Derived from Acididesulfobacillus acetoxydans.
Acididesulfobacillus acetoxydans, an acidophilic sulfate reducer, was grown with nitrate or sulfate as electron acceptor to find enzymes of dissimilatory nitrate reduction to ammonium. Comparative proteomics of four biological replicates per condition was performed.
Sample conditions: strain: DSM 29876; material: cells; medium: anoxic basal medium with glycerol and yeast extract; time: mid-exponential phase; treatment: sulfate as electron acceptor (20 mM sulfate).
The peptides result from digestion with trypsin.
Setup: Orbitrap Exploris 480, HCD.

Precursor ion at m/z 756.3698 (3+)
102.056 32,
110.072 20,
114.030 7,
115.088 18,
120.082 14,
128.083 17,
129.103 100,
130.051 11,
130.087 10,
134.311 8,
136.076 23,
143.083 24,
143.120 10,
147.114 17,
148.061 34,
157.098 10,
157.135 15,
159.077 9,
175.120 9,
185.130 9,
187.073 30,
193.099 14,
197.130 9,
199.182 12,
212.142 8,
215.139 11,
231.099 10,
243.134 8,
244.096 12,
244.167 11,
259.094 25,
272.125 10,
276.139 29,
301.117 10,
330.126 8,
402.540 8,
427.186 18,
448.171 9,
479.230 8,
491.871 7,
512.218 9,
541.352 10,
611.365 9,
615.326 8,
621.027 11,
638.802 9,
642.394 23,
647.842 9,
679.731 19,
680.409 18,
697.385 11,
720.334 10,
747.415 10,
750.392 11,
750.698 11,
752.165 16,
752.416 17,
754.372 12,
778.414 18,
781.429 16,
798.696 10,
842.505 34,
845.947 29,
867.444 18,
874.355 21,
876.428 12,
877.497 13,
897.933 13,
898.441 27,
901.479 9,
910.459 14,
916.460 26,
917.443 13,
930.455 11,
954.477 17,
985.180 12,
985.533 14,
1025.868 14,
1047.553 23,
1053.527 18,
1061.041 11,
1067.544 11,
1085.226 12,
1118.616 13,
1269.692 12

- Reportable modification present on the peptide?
  Yes (oxidation on M1).

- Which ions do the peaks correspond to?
  148.061 is y_1, 448.171 is y_5, 874.355 is y_9, 276.139 is b_2, 754.372 is b_6, 867.444 is b_7, 1053.527 is b_9, 647.842 is b_11++, 697.385 is b_12++, 781.429 is b_14++, 845.947 is b_15++, 910.459 is b_16++, 130.051 is y_1-H2O, 259.094 is y_2-H2O, 212.142 is b_2-CH4SO, 901.479 is b_16-H2O++, 930.455 is b_17-NH3++, 750.698 is precursor-NH3+++, 244.096 is int(EGG), 301.117 is int(EGGG), 427.186 is int(PAEE), 479.230 is int(PYFA), 102.056 is imm. E, 120.082 is imm. F, 136.076 is imm. Y

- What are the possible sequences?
  M[Oxidation]KPYFALGELKVPAEEGGGEE
Probability correct: 0.99

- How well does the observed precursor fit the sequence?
  Theory gives m/z 756.3682; the error is then +2.1 ppm.

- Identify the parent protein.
  Ketoisovalerate oxidoreductase subunit VorA (DEACI_0622, A0A8S0XAK0), residues 231 to 251.